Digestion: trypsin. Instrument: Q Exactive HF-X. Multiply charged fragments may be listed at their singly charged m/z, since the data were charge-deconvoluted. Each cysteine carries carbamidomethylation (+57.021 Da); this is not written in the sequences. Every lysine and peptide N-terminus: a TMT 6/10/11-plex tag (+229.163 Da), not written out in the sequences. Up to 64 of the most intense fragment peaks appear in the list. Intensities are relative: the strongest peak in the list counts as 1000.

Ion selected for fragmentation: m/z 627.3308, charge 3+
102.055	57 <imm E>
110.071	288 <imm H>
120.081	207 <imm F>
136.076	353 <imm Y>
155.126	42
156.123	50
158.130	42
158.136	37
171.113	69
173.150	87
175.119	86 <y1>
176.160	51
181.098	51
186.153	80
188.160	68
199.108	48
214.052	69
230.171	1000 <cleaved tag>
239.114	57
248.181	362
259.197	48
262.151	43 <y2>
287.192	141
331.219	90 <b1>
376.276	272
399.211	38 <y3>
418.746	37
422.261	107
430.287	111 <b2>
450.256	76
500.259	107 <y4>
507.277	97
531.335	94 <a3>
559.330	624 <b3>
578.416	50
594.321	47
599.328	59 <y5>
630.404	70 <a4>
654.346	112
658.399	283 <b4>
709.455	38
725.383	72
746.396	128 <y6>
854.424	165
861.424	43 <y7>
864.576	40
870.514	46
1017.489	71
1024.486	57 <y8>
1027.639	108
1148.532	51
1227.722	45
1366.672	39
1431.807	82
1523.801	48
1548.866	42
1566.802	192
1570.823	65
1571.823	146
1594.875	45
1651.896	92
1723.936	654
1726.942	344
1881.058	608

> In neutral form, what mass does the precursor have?
The neutral mass is 1878.971 Da, from (m/z − 1.00728) × 3.

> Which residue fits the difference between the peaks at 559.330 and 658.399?
That is a gap of 99.069, so it matches valine (V) (residue mass 99.068).

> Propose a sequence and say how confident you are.
TVEVPTYDFVTHSR (high)

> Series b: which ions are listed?
b1, b2, b3 and b4.

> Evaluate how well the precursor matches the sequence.
The error is +1.4 ppm, given a calculated m/z of 627.3299.

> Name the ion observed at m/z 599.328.
Peak m/z 599.328 -> y5: the last 5 residues (VTHSR), charge 1+.

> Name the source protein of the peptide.
Uridine-cytidine kinase 1 (UCK1, Q9HA47), residues 109 to 122.